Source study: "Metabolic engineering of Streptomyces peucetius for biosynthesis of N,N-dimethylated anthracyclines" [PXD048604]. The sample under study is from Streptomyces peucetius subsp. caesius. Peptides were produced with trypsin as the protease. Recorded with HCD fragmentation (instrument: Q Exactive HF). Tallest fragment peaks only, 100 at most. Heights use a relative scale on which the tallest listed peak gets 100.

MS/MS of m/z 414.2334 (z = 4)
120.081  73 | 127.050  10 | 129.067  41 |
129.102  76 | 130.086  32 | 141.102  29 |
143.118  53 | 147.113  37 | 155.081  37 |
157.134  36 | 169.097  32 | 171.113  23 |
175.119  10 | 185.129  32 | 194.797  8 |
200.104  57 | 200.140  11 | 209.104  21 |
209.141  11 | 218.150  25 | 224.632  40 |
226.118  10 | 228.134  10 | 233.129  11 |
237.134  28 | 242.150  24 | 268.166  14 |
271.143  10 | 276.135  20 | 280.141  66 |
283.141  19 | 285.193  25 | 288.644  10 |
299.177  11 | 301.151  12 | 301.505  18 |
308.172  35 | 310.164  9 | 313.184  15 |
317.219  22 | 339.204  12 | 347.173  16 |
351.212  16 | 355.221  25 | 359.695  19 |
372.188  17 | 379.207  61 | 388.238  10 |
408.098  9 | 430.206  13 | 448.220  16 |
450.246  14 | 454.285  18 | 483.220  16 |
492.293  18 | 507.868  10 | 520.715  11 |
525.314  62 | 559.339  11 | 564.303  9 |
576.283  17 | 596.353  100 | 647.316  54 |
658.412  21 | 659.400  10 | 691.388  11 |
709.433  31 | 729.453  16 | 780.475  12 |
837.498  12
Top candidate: GDKFQAVAGALAAHVAK [0.99]
Modified residues: none
Theoretical neutral mass: 1652.8998 Da
Precursor error: +2.8 ppm
Share of listed intensity explained: 54%
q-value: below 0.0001
Neutral mass: 1652.904 Da
Order not fixed by the main ion series: G1-K3, V7-A8, A13-H14
Ion assignments: F immonium (120.08), y1-H2O+ (129.10), y1-NH3+ (130.09), y1+ (147.11), int AGA (200.10), y2-H2O+ (200.14), y2+ (218.15), int VAG (228.13), int AVA (242.15), int AAH (280.14), b3-H2O+ (283.14), b5++ (288.64), b3+ (301.15), int AHV (308.17), y3+ (317.22), int FQA (347.17), y7++ (355.22), int AAHV (379.21), b4-H2O+ (430.21), b4+ (448.22), y5+ (525.31), b5+ (576.28), y6+ (596.35), b6+ (647.32), y7+ (709.43), y8+ (780.48), y9+ (837.50)